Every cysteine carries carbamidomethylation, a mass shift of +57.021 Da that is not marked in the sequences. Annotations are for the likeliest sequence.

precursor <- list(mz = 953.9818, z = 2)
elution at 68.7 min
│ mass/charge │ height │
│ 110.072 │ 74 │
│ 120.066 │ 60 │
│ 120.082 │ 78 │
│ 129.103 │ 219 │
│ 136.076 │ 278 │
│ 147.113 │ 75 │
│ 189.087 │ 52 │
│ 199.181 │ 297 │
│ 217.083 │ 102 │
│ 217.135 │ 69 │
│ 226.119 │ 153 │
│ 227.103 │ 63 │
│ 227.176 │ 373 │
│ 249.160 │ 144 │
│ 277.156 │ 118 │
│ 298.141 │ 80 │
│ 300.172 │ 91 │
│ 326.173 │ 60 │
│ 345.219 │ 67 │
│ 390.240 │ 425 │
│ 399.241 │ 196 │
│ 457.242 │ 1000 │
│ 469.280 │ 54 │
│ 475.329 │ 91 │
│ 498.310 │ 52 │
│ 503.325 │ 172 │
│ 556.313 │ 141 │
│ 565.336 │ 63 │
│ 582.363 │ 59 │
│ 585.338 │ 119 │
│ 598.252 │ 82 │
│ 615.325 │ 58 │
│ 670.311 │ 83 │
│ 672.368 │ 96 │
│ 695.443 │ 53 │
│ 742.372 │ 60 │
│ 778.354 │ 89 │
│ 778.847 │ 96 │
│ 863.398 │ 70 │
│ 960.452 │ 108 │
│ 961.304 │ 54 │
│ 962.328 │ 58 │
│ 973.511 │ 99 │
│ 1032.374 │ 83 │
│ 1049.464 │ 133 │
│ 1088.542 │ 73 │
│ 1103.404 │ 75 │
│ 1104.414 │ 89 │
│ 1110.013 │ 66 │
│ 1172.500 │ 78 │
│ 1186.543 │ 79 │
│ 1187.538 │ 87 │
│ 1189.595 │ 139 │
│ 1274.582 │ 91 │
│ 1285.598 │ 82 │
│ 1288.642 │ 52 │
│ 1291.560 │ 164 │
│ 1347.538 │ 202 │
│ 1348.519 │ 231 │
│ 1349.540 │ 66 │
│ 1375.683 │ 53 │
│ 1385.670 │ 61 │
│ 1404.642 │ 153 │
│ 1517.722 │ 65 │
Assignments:
immonium H 110.07
y1 120.07
immonium F 120.08
immonium Y 136.08
a2 199.18
b2 227.18
b3 390.24
int LLNQ 469.28
a4 475.33
b4 503.33
y8 863.40
y10 1049.46
y12 1291.56
y13 1404.64
y14 1517.72
Potential peptides:
1. IIYLLNQGEHFGTTEAT - 0.90
Modifications: none
Calculated monoisotopic mass: 1905.9472 Da
Explained intensity: 31%
Bonds covered: 7 of 16
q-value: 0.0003
Protein match: Coatomer subunit gamma-2 (copg2, Q9PUE4)
Position in protein: 51-67
Taxon: Danio rerio

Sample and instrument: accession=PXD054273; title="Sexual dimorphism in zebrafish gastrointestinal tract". Taxon: Danio rerio. The proteins underwent trypsin digestion. Run on Q Exactive HF, fragmented with HCD.